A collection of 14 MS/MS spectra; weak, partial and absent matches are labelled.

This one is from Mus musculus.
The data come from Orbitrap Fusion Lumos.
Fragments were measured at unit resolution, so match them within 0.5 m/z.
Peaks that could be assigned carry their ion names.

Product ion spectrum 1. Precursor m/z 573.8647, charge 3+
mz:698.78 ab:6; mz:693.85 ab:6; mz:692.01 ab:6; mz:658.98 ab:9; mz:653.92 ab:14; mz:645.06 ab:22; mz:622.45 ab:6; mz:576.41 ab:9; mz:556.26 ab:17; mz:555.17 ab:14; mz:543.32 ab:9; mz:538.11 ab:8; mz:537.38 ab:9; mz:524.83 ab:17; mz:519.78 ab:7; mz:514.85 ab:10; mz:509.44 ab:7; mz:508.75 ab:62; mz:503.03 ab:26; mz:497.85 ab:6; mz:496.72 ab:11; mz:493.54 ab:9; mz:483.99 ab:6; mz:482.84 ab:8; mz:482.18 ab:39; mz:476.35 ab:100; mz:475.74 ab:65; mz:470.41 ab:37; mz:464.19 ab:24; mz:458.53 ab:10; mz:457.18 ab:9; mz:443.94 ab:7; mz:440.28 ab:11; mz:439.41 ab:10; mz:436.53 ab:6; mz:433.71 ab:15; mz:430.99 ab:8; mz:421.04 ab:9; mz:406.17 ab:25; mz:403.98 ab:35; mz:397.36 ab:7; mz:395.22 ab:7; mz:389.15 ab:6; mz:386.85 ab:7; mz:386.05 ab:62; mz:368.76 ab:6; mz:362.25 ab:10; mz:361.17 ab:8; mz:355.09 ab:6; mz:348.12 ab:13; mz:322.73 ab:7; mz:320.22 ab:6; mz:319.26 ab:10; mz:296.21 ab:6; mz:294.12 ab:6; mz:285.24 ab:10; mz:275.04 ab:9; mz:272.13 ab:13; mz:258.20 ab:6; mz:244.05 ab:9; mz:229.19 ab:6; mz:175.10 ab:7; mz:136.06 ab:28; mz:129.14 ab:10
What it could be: no peptide assigned

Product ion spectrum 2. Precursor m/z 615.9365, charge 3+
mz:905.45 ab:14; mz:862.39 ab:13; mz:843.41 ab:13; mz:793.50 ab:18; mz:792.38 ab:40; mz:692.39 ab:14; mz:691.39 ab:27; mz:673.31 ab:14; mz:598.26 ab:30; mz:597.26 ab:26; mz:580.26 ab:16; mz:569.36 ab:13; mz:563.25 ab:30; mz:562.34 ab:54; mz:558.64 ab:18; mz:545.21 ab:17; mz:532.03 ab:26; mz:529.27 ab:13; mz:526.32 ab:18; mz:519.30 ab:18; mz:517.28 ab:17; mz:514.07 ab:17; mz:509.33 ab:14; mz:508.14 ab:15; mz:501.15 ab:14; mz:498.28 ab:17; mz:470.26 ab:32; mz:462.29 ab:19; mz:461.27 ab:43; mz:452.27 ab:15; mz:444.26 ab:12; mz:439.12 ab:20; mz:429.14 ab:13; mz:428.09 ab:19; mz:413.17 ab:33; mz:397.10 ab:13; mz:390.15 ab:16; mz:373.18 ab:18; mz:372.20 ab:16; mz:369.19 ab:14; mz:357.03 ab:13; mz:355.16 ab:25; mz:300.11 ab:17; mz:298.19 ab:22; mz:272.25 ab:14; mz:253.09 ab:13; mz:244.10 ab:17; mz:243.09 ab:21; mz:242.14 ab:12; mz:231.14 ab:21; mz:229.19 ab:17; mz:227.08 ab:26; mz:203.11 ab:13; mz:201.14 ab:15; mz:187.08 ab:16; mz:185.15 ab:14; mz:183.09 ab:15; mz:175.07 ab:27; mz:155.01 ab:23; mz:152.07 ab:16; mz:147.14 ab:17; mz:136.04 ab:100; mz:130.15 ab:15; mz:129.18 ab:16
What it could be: none found

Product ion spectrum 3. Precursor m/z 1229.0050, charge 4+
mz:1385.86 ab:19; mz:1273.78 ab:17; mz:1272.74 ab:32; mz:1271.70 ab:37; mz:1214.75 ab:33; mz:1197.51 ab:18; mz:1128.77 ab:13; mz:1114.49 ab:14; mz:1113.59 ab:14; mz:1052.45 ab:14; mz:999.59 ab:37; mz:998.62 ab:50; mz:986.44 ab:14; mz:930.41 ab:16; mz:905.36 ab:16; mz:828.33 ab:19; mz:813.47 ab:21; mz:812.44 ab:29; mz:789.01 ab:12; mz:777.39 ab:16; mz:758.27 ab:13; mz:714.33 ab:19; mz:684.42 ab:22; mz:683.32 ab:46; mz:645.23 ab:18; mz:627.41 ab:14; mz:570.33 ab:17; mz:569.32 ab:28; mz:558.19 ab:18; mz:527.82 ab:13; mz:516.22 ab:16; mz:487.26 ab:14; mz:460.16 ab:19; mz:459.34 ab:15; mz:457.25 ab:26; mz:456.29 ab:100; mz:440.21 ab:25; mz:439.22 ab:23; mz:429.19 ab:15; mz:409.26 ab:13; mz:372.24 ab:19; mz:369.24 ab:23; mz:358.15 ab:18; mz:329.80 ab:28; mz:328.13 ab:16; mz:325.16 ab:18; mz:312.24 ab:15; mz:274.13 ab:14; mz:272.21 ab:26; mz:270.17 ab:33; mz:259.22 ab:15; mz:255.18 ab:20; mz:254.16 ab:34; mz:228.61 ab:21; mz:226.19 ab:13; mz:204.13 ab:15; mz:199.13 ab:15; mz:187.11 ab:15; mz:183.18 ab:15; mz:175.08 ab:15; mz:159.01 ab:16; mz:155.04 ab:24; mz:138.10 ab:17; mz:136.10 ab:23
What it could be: no confident match

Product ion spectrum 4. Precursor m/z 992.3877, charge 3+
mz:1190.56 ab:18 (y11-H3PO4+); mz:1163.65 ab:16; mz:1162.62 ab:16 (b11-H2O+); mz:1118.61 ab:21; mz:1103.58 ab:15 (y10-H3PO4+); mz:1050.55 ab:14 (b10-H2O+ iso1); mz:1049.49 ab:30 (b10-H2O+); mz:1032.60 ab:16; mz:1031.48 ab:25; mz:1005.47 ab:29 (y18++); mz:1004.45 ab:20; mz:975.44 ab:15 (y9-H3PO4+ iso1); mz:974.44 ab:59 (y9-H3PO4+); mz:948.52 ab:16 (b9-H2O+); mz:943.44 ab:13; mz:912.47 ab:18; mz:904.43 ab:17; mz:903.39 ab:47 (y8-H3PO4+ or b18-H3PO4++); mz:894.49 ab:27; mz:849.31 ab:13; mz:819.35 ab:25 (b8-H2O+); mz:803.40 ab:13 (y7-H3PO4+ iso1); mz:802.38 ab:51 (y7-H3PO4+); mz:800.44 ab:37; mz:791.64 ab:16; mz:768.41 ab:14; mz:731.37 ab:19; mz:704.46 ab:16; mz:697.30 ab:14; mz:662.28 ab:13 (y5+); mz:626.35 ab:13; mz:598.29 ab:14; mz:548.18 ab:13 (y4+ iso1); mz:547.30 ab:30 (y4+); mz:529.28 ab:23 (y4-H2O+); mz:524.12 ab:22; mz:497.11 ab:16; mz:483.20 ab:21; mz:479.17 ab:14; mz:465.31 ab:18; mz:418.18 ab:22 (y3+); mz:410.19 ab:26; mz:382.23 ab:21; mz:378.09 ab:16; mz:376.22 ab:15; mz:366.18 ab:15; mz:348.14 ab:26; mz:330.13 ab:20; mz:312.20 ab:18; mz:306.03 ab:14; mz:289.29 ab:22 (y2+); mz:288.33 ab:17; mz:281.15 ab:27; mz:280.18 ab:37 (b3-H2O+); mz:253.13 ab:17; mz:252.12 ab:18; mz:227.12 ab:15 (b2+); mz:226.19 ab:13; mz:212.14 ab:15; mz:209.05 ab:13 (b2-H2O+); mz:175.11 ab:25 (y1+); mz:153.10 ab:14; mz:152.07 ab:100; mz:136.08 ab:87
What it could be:
* EPASSIHDETLPGGS(ph)ESEATAS(ph)DEENR, uncertain, 40%
* EPASSIHDET(ph)LPGGSESEATAS(ph)DEENR, outside chance, 25%
* EPASS(ph)IHDETLPGGSESEATAS(ph)DEENR, outside chance, 10%
* EPAS(ph)SIHDETLPGGSESEATAS(ph)DEENR, outside chance, 10%
* anything else, outside chance, 15%
Organism: Mus musculus

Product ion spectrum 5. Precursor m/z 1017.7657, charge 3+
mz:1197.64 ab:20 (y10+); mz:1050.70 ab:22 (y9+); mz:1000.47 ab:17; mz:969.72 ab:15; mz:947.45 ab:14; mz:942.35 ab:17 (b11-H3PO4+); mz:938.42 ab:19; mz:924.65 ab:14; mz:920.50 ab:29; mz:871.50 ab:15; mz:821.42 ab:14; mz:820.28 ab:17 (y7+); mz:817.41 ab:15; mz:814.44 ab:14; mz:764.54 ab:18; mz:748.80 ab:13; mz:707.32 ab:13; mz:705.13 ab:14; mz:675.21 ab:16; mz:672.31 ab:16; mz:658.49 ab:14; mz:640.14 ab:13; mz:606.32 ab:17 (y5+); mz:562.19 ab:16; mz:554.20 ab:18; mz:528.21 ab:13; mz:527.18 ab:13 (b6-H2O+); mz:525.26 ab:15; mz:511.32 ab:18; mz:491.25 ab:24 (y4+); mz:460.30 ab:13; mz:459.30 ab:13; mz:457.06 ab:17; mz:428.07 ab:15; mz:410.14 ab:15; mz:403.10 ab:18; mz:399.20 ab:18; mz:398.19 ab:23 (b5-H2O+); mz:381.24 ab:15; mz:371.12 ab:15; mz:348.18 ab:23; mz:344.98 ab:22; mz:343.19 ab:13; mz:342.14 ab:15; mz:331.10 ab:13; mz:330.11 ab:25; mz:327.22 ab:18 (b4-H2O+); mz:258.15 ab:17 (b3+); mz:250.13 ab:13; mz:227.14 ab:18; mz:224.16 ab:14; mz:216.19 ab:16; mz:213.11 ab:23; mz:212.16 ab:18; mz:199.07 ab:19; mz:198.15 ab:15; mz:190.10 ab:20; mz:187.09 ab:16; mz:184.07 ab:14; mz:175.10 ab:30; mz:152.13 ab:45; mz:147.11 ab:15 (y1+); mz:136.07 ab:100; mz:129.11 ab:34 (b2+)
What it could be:
* GAESAES(ph)ADAAIM(ox)NNDPNFTETIDESKK, favoured, 65%
* GAES(ph)AESADAAIM(ox)NNDPNFTETIDESKK, outside chance, 25%
* anything else, outside chance, 10%
Organism: Mus musculus

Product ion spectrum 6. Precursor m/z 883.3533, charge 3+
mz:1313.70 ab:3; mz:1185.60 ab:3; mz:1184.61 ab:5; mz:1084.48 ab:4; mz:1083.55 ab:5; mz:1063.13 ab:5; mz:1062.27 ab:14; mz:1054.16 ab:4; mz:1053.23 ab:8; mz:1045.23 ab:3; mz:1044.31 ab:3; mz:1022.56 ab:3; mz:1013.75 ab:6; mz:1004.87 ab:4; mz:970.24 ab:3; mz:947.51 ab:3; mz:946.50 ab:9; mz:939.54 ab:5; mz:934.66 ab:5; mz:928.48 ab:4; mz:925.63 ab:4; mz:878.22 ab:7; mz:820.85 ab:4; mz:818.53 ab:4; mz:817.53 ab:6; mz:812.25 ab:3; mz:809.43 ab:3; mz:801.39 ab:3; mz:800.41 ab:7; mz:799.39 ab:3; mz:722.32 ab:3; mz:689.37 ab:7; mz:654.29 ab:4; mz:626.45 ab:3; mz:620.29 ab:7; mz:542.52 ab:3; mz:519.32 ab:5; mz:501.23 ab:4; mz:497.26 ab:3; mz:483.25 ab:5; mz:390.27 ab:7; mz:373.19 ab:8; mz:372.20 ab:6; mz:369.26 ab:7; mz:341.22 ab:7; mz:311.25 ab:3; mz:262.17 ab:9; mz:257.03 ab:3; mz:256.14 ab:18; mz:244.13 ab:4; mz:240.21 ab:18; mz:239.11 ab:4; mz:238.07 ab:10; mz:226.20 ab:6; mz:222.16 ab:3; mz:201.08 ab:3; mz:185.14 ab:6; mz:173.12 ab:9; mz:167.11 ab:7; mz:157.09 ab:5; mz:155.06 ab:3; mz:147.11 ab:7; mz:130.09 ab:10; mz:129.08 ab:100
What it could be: no reliable match

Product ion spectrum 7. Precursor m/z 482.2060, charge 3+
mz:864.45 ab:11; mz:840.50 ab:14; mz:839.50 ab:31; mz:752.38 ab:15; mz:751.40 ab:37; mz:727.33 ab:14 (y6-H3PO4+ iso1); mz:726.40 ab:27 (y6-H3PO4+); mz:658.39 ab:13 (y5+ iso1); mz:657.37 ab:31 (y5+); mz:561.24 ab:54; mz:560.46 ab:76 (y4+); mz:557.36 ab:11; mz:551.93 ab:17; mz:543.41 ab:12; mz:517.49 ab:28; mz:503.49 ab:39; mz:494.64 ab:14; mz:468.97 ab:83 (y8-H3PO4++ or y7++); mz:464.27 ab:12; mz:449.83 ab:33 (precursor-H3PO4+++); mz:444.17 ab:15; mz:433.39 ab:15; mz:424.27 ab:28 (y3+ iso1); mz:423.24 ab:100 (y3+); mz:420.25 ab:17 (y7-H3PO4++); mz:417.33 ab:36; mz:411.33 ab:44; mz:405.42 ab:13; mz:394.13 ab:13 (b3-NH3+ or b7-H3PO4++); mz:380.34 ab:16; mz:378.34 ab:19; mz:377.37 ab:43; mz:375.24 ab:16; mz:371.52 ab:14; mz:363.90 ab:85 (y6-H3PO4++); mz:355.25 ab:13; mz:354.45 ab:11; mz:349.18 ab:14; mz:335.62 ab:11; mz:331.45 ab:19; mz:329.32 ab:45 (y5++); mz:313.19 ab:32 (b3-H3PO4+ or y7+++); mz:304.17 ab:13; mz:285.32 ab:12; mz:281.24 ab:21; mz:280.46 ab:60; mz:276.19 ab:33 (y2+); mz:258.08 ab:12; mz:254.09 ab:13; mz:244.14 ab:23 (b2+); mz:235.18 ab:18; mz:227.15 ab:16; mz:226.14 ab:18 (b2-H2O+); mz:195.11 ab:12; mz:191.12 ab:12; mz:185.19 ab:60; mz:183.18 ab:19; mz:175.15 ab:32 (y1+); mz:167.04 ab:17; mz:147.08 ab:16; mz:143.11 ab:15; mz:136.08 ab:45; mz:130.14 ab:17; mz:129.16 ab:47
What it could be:
* KDS(ph)PIS(ph)PHFTR, secure, 99%
Modified residues: phosphorylation on S3 and phosphorylation on S6; Theoretical neutral mass: 1443.5949 Da; Organism: Mus musculus

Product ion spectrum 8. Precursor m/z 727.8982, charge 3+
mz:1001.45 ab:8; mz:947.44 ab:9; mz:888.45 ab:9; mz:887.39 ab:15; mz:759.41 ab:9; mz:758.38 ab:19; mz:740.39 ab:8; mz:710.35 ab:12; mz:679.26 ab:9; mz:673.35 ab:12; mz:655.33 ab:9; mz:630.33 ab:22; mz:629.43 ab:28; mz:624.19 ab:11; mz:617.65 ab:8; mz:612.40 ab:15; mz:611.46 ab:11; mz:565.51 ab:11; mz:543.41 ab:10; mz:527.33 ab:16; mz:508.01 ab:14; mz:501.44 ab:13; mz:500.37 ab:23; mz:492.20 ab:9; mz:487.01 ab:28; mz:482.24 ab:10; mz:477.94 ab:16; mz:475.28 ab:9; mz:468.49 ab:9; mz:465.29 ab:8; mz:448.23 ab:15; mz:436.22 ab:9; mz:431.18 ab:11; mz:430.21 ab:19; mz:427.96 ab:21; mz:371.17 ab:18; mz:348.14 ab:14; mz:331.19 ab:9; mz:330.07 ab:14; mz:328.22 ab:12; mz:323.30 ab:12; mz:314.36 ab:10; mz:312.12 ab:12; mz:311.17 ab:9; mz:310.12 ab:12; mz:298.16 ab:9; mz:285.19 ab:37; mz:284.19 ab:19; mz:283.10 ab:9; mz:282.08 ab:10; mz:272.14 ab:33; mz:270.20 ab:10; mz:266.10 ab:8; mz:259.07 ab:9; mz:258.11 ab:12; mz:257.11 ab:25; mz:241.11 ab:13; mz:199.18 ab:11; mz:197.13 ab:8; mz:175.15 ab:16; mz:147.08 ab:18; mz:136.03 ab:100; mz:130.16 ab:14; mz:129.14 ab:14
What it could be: not identified

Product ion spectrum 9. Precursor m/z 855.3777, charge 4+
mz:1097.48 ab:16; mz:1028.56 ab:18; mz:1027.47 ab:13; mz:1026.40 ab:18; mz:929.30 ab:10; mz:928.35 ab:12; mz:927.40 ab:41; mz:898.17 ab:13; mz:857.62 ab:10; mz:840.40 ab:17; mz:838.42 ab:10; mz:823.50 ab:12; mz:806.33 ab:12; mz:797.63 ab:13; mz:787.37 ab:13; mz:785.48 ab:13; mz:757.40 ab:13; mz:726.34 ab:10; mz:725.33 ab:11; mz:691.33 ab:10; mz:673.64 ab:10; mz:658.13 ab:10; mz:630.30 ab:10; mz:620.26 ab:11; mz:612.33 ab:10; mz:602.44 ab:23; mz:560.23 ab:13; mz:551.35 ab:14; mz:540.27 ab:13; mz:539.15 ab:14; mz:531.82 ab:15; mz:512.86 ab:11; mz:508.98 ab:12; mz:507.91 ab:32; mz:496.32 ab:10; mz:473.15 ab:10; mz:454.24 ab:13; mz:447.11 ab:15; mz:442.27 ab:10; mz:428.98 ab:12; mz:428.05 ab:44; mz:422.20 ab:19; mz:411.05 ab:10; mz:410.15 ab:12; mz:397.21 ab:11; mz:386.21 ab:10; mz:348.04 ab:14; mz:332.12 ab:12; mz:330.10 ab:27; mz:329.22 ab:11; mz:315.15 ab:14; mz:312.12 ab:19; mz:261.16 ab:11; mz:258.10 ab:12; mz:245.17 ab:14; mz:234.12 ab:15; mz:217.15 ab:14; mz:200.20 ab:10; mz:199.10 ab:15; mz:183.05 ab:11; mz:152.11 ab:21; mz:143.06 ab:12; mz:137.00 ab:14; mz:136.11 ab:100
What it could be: unidentified

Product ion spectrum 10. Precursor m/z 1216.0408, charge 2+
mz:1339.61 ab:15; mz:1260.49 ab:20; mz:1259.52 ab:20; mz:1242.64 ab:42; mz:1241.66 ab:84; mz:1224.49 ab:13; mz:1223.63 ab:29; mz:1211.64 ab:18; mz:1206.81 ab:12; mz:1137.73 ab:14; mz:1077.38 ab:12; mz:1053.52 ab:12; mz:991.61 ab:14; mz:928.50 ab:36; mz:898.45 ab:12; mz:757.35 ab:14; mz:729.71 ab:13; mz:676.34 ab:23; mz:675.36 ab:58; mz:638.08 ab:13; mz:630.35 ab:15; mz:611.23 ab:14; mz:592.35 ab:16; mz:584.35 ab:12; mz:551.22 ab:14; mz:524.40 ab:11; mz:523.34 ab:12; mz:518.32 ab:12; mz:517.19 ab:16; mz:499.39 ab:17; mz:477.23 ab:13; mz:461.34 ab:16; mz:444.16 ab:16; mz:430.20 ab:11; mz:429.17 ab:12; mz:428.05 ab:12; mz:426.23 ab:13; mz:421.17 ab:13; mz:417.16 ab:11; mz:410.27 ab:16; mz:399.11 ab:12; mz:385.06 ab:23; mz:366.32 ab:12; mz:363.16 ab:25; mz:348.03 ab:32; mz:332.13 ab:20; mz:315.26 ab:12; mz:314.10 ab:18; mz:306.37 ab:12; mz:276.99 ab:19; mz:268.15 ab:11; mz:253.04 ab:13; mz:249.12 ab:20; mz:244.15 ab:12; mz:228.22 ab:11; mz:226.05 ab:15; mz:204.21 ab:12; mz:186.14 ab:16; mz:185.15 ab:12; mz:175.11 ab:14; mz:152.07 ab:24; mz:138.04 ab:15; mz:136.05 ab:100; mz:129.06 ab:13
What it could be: unidentified

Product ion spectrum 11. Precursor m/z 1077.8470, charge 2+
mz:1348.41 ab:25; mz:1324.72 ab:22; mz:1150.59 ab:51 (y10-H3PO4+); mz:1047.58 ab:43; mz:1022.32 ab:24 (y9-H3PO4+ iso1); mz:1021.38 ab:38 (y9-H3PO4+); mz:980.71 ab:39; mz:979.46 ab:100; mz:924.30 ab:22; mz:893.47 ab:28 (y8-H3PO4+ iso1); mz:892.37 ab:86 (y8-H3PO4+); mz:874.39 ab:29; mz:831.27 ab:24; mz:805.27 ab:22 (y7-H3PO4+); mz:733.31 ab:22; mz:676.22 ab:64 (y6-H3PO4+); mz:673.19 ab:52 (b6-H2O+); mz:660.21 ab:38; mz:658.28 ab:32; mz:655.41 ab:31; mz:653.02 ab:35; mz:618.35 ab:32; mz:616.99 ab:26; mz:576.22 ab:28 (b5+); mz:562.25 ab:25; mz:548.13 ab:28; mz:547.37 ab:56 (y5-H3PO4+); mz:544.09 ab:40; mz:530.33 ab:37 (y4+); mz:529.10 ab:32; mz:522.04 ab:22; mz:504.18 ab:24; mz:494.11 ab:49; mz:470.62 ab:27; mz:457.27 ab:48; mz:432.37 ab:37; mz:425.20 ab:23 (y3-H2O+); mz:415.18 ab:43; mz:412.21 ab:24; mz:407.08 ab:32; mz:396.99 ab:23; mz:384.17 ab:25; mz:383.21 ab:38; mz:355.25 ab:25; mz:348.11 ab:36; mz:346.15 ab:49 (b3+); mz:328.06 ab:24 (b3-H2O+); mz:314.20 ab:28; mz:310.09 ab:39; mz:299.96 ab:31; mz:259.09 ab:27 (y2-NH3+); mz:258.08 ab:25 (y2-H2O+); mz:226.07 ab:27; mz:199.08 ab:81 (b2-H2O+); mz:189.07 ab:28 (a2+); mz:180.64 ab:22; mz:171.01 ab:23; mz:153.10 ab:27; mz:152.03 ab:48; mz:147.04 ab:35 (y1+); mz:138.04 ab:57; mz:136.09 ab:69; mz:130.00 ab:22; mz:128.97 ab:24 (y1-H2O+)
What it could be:
* ESEDDDSEEESEEDSS(ph)EK, uncertain, 60%
* ESEDDDSEEESEEDS(ph)SEK, outside chance, 35%
Organism: Mus musculus

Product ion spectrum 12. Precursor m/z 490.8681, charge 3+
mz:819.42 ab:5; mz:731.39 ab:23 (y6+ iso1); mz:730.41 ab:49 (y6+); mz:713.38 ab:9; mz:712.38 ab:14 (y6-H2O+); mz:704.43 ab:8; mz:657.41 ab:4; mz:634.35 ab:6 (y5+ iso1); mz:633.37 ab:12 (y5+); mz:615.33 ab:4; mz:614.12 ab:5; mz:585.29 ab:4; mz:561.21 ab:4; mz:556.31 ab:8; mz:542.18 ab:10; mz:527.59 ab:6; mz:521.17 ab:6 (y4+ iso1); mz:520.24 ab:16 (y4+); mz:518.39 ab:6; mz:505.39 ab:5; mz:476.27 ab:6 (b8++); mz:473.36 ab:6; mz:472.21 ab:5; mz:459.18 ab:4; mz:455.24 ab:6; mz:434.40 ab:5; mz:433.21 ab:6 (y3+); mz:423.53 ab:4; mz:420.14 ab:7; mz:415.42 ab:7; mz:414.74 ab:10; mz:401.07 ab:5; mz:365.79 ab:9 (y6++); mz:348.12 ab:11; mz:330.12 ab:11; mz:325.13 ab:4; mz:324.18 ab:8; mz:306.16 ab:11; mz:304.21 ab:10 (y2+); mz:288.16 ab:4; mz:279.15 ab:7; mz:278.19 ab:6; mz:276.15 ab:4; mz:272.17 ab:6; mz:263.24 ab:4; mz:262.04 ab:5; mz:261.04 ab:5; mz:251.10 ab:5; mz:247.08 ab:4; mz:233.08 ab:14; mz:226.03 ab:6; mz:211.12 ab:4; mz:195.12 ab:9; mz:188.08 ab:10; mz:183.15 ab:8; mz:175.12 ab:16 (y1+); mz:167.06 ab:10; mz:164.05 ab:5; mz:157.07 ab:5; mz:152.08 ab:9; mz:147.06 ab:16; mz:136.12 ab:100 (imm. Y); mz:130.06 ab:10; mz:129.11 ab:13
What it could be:
* SS(ph)YEGHPLSEER, uncertain, 50%
* S(ph)SYEGHPLSEER, uncertain, 45%
Organism: Mus musculus

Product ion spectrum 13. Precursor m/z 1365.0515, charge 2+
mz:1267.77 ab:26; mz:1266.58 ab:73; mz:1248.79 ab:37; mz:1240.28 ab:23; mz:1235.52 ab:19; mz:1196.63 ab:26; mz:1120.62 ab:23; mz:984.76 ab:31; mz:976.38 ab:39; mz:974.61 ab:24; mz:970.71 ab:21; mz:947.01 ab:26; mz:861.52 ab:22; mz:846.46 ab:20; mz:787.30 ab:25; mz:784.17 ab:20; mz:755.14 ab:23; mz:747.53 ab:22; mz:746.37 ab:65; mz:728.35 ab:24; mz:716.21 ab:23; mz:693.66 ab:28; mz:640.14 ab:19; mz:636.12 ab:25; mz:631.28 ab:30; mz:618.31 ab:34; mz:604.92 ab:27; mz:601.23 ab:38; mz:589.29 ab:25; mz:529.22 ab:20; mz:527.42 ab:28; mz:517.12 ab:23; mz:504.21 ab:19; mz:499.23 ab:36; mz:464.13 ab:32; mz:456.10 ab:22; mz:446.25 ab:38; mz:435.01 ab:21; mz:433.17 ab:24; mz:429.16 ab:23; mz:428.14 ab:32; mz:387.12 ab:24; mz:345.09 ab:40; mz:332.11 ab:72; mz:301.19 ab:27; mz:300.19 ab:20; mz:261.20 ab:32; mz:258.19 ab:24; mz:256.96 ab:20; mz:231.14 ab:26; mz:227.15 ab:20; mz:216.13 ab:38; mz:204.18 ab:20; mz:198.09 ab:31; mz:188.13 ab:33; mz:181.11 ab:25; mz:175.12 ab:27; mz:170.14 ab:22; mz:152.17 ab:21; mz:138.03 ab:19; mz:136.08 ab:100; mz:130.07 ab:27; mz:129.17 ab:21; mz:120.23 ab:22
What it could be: no reliable match

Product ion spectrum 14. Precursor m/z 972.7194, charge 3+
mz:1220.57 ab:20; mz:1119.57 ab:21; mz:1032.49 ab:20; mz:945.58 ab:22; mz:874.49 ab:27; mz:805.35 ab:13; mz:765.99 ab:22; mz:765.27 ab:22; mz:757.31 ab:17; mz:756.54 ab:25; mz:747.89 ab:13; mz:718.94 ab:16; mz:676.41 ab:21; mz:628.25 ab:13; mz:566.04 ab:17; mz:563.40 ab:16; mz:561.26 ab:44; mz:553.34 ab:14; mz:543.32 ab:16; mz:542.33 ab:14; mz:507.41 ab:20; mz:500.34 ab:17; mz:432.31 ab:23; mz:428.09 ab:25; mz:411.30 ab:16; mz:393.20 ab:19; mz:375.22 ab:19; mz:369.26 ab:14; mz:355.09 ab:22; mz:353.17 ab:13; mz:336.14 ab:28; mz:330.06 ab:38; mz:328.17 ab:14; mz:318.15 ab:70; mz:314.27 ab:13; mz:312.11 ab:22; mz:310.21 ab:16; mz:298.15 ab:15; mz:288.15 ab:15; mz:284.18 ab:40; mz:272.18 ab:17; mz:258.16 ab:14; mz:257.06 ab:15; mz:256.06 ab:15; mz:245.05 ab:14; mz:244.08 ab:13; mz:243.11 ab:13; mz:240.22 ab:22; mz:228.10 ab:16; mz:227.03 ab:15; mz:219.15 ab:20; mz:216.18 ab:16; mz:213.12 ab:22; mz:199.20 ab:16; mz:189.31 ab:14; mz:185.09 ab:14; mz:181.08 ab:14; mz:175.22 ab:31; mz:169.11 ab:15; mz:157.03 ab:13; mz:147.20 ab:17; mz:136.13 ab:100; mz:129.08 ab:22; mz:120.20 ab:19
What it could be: no confident match